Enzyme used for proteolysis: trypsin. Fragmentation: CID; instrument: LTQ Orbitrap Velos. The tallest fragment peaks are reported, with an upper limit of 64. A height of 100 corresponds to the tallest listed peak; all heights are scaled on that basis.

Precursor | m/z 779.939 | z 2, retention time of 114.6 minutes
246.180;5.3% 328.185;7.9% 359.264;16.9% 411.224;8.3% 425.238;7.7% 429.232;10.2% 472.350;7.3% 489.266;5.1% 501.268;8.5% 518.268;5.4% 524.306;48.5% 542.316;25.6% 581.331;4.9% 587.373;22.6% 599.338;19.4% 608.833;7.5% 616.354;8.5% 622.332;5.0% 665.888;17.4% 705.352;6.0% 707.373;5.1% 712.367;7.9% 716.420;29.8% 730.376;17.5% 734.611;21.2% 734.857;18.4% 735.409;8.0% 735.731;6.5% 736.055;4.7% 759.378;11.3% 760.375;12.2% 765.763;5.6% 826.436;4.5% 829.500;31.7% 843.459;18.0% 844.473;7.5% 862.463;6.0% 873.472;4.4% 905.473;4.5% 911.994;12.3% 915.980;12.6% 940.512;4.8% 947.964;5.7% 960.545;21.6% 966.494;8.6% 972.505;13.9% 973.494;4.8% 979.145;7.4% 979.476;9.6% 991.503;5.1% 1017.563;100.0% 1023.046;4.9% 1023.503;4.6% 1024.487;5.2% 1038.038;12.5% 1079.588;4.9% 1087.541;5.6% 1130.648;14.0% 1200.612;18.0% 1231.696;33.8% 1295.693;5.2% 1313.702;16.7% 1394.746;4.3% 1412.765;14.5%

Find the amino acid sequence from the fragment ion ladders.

In neutral form, the 2+ precursor at m/z 779.939 has a mass of 1557.863 Da.

y series | from C-terminus | start H2O + H+ (19.018):
y2 246.180: +227.162 = a gap that fits K + V (order open)
y3 359.264: +113.084 = L/I
y4 472.350: +113.086 = L/I
y5 587.373: +115.023 = D
y6 716.420: +129.047 = E
y7 829.500: +113.080 = L/I
y8 960.545: +131.045 = M
y9 1017.563: +57.018 = G
y10 1130.648: +113.085 = L/I
y11 1231.696: +101.048 = T
Remainder from the last y ion to MH+: 327.17 = an open gap

b ladder, starting at 1.007 for a proton, read from the N-terminus:
b 328.185: +327.178 = an open gap
b 429.232: +101.047 = T
b 542.316: +113.084 = L/I
b 599.338: +57.022 = G
b 730.376: +131.038 = M
b 843.459: +113.083 = L/I
b 972.505: +129.046 = E
b 1087.541: +115.036 = D
b 1200.612: +113.071 = L/I
b 1313.702: +113.090 = L/I
b 1412.765: +99.063 = V
(MH+ - H2O) less the final b ion: 128.10 = K

Together the steps give (327.178 Da)TLGMLEDLLVK, with each open stretch written as its mass. Mass does not tell L from I, so L stands for either.

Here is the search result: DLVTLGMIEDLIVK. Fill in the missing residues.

327.178 Da is DLV, whose residues add up to 327.179.
The peptide's calculated mass is 1557.869 Da.

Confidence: confident
Fragment assignments: 246.180: y2; 328.185: b3; 359.264: y3; 411.224: b4-H2O; 429.232: b4; 472.350: y4; 524.306: b5-H2O; 542.316: b5; 581.331: b6-H2O; 587.373: y5; 599.338: b6; 616.354: y11²⁺; 665.888: y12²⁺; 712.367: b7-H2O; 716.420: y6; 730.376: b7; 829.500: y7; 843.459: b8; 960.545: y8; 972.505: b9; 1017.563: y9; 1087.541: b10; 1130.648: y10; 1200.612: b11; 1231.696: y11; 1295.693: b12-H2O; 1313.702: b12; 1394.746: b13-H2O; 1412.765: b13